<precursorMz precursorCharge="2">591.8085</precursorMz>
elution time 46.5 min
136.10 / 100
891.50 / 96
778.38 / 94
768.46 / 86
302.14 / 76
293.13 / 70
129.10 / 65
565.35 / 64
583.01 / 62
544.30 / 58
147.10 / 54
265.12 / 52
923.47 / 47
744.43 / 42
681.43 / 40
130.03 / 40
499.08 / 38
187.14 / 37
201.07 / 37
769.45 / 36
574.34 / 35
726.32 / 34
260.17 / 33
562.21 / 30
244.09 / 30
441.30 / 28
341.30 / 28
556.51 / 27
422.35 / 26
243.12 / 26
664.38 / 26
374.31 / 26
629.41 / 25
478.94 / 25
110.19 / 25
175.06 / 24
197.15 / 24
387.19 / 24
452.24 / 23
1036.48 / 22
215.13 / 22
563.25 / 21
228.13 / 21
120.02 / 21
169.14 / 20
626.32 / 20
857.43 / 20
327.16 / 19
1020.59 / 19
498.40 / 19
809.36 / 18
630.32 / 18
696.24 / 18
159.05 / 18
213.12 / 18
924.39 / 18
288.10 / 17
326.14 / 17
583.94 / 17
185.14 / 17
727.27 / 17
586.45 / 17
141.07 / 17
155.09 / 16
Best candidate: ADDISHGLNLK
Match confidence: high, 99%
Close rivals: none close
PTMs: none
Molecular formula: C50H83N15O18
Mass error: -1.4 ppm
Explained intensity: 43%
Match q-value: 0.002
Taxon: Homo sapiens
Order not fixed by the main ion series: none
Annotation: 110.19: imm(H), 129.10: y1-H2O, 147.10: y1, 159.05: a2, 169.14: b2-H2O, 187.14: b2, 260.17: y2, 302.14: b3, 341.30: y6++, 374.31: y3, 387.19: a4, 441.30: y8++, 499.08: y9++, 544.30: y5, 556.51: y10++, 583.01: precursor-H2O++, 664.38: y6-NH3, 681.43: y6, 696.24: b7, 768.46: y7, 769.45: y7 13C, 809.36: b8, 923.47: b9, 924.39: b9 13C, 1036.48: b10

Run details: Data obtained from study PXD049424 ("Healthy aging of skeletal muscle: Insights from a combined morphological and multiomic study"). Biological source: Homo sapiens. Sample conditions: material: skeletal muscle biopsy; clinical group: healthy (no neuromuscular disorder); extract: whole tissue protein lysate, tryptic digest. enzyme=trypsin. Which instrument and fragmentation? Orbitrap Fusion Lumos and HCD. Low-resolution MS/MS; allow 0.5 m/z on fragment masses.